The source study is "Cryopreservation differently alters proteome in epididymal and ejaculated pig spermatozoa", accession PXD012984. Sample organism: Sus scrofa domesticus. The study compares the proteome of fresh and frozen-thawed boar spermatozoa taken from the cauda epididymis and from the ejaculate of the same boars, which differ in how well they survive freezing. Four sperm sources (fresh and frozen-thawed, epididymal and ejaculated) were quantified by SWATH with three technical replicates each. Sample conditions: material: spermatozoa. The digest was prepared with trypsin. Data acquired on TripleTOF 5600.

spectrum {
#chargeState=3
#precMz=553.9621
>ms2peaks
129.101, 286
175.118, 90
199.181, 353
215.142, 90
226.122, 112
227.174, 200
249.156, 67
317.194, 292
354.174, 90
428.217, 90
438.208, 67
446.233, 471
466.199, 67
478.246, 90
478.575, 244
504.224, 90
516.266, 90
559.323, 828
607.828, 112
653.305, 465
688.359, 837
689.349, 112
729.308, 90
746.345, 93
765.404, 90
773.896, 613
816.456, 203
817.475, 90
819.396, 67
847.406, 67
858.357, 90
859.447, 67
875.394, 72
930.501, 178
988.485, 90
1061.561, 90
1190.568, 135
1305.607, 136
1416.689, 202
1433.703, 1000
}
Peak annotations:
y1 +R: 175.118
y3 +AA: 317.194
y4 +E: 446.233
y5 +I: 559.323
y6 +E: 688.359
y7 +K: 816.456
y8 +N: 930.501
y9 +M: 1061.561
y10 +E: 1190.568
y11 +D: 1305.607
y11²⁺: 653.305
y12 +K: 1433.703
y12³⁺: 478.575
y13²⁺ +L: 773.896
y13³⁺: 516.266
b2 +IL: 227.174
b10²⁺: 607.828
y4-H2O: 428.217
y12-NH3: 1416.689
b8-NH3²⁺: 478.246
a2: 199.181
Hits:
- ILKDEMNKEIEAAR 0.99
Molecular formula: C70H122N20O24S
Explained intensity: 79%
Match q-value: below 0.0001
Neutral mass: 1658.864 Da
Residues whose order the peaks leave open: none